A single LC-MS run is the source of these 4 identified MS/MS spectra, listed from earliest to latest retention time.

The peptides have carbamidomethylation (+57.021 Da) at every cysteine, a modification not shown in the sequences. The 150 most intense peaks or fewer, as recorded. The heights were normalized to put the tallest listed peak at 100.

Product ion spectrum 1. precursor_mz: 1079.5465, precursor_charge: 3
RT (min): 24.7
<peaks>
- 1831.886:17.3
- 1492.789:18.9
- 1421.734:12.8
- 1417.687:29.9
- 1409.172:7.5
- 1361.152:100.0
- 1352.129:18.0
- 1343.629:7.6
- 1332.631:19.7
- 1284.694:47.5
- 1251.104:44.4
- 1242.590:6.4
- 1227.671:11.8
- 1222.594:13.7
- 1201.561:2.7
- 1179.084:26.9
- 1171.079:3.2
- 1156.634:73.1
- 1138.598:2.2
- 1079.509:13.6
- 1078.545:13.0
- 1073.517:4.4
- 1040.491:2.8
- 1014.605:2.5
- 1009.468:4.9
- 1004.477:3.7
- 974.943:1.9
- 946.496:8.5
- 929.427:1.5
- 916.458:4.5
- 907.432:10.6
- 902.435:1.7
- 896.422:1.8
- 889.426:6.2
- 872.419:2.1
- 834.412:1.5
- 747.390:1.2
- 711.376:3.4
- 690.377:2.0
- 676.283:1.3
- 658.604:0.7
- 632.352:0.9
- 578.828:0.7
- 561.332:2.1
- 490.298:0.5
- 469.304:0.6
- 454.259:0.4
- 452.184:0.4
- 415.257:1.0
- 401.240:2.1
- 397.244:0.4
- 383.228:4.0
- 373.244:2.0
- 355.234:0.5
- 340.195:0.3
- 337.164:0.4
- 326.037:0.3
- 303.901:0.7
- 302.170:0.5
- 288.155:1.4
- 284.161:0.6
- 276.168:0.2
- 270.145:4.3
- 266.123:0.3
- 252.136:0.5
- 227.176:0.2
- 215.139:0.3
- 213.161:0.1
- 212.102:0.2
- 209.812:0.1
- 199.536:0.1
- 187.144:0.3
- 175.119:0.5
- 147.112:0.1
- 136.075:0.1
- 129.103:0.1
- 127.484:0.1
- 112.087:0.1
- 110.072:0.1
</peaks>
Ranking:
* VSTLIGYGSPNKADSHDAHGAPLGQAEATLTR with an M+2 precursor [near certain]
Annotation: 175.12 y1, 276.17 y2, 490.30 y4, 561.33 y5, 690.38 y6, 946.50 y9, 1156.63 y11, 578.83 y11++, 1227.67 y12, 1284.69 y13, 1421.73 y14, 711.38 y14++, 1492.79 y15, 1831.89 y18, 916.46 y18++, 1009.47 y20++, 1073.52 y21++, 1179.08 y23++, 1222.59 y24++, 1251.10 y25++, 1332.63 y26++, 1361.15 y27++, 1417.69 y28++, 288.16 b3, 401.24 b4, 907.43 b18++, 1004.48 b20++, 1138.60 y11-H2O, 1242.59 y25-NH3++, 1352.13 y27-H2O++, 1409.17 y28-NH3++, 270.15 b3-H2O, 383.23 b4-H2O, 373.24 a4, 187.14 TL-CO internal, 212.10 PN internal, 215.14 TL internal, 227.18 LI internal, 266.12 AHG internal, 284.16 STL-H2O internal, 302.17 STL internal, 337.16 AHGA internal, 340.20 PNK internal, 415.26 STLI internal, 110.07 imm H, 112.09 imm R-NH3, 136.08 imm Y

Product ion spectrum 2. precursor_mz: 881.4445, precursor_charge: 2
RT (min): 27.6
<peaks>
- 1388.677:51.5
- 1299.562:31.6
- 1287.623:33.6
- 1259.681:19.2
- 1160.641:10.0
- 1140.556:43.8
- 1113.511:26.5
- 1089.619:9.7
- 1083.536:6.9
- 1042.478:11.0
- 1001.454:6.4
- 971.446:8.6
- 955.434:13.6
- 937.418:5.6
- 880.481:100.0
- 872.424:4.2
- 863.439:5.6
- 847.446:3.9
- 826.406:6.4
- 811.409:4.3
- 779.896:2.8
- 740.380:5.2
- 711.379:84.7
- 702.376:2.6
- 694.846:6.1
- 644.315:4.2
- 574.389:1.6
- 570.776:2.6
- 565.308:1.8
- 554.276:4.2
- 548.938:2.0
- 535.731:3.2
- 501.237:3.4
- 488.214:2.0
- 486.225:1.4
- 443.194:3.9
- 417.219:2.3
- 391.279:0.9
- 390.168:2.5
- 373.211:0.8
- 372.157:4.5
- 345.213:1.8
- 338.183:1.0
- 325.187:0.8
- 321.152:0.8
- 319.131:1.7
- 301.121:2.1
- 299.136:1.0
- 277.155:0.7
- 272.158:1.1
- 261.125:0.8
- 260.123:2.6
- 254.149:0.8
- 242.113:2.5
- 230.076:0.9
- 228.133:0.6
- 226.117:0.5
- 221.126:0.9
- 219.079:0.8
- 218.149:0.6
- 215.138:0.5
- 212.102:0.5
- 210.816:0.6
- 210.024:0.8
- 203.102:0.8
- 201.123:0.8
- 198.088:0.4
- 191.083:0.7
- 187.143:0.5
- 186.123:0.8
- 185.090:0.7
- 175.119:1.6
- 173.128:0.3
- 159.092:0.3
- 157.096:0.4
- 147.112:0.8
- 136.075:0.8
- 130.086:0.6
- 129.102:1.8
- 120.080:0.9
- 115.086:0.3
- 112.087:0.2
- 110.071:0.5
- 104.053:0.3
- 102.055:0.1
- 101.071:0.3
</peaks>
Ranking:
* TTGITFGKEDPIYYR with an M+1 precursor [near certain]
Annotation: 175.12 y1, 338.18 y2, 501.24 y3, 711.38 y5, 826.41 y6, 955.43 y7, 1083.54 y8, 1140.56 y9, 570.78 y9++, 1287.62 y10, 644.32 y10++, 1388.68 y11, 694.85 y11++, 779.90 y13++, 203.10 b2, 260.12 b3, 373.21 b4, 321.15 y2-NH3, 937.42 y7-H2O, 185.09 b2-H2O, 242.11 b3-H2O, 345.21 a4, 872.42 p-NH3++, 186.12 GK internal, 187.14 IT-CO internal, 215.14 IT internal, 254.15 TGI-H2O internal, 272.16 TGI internal, 277.16 IY internal, 102.06 imm E, 112.09 imm R-NH3, 120.08 imm F, 136.08 imm Y, 261.13 b3 13C

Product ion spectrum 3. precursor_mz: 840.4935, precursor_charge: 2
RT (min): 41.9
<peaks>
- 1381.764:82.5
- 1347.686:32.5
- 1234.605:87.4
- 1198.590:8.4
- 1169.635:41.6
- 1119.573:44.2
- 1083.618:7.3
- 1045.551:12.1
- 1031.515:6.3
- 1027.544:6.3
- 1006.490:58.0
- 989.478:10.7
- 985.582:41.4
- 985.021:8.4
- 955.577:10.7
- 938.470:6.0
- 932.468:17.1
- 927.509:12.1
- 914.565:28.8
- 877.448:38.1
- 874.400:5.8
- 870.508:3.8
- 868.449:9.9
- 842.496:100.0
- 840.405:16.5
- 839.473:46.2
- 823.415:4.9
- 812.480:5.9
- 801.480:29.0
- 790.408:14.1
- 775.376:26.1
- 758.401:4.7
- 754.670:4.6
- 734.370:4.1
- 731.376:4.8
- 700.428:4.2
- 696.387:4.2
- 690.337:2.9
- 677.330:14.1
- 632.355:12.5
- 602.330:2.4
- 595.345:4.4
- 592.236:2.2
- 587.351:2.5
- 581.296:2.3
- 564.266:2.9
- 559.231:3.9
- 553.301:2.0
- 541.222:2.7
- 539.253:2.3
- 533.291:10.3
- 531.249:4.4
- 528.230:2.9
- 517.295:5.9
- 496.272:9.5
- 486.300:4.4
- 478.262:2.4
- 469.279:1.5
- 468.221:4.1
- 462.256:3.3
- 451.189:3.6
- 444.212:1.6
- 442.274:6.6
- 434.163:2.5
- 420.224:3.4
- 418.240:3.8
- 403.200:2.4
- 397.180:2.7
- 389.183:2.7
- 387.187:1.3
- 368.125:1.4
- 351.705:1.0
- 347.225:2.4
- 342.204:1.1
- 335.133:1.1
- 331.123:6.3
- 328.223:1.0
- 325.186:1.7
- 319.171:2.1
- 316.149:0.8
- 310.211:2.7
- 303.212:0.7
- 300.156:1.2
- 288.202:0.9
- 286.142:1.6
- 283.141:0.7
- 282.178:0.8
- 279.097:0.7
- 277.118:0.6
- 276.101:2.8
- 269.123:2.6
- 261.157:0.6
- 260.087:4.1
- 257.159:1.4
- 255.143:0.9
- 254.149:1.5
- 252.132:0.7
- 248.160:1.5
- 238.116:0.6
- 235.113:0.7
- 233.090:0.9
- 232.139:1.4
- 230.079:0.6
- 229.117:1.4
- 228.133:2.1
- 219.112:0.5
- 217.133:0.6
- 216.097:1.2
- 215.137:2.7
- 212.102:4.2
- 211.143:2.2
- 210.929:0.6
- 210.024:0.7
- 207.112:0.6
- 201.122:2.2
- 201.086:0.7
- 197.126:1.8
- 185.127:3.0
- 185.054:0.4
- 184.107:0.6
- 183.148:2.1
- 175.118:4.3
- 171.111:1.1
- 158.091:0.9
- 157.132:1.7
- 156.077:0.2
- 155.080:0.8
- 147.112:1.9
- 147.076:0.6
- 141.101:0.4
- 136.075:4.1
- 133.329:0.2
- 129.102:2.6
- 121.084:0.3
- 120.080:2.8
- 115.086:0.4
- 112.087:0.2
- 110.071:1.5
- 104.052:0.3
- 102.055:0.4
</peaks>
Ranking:
* ALLPNGQAITLTPTLR with an M+1 precursor [near certain]
Annotation: 175.12 y1, 288.20 y2, 486.30 y4, 587.35 y5, 700.43 y6, 801.48 y7, 914.57 y8, 985.58 y9, 1381.76 y13, 185.13 b2, 158.09 y1-NH3, 469.28 y4-NH3, 157.13 a2, 112.09 imm R-NH3

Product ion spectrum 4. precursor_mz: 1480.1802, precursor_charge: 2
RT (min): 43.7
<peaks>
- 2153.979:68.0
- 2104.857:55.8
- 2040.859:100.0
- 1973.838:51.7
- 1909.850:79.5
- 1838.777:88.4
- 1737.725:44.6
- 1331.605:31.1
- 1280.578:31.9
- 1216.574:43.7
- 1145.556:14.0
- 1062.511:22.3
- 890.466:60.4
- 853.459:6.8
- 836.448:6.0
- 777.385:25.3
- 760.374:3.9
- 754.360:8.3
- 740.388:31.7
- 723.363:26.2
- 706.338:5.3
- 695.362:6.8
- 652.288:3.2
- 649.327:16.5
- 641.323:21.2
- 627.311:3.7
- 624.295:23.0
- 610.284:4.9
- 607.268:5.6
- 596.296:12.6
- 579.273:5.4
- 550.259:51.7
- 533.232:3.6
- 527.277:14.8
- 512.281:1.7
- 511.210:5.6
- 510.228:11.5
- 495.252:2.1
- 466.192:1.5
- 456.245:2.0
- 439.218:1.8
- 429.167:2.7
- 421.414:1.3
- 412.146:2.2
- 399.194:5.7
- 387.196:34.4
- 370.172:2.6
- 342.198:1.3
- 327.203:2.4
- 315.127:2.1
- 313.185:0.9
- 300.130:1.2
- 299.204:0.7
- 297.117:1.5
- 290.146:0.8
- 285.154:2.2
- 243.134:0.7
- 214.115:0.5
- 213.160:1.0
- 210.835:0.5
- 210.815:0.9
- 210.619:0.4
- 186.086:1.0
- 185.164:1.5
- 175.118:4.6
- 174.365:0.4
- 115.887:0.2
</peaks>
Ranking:
* VIENANVIMATYQDDAM[+15.9949]GDIQVYPDR with an M+2 precursor [near certain]
Annotation: 175.12 y1, 290.15 y2, 387.20 y3, 550.26 y4, 649.33 y5, 777.39 y6, 890.47 y7, 1062.51 y9, 1280.58 y11, 1973.84 y17, 2104.86 y18, 213.16 b2, 342.20 b3, 456.25 b4, 527.28 b5, 641.32 b6, 740.39 b7, 853.46 b8, 370.17 y3-NH3, 533.23 y4-NH3, 1145.56 y10-CH4SO, 1331.61 y12-CH4SO, 1909.85 y17-CH4SO, 2153.98 y19-CH4SO, 439.22 b4-NH3, 624.30 b6-NH3, 723.36 b7-NH3, 836.45 b8-NH3, 185.16 a2, 186.09 NA internal, 243.13 IE internal, 285.15 ANV internal, 297.12 ENA-H2O internal, 300.13 NAN internal, 315.13 ENA internal, 327.20 NVI internal, 399.19 NANV internal, 429.17 ENAN internal

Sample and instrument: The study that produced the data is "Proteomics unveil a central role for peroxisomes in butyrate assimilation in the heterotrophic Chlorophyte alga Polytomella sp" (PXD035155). Sample organism: Polytomella sp. SAG 198.80. Total cell proteins stacked in 12% SDS-PAGE, in-gel trypsin digestion; nanoLC-MS/MS on Ultimate 3000 RSLCnano with C18 column (80 min gradient) and Q Exactive HF; label-free MS1 quantification. The sample: strain: SAG 198.80; material: cells; medium: HAP medium with acetate (1 gC/L); time: exponential growth phase. Proteolysis: trypsin. The instrument was Q Exactive HF.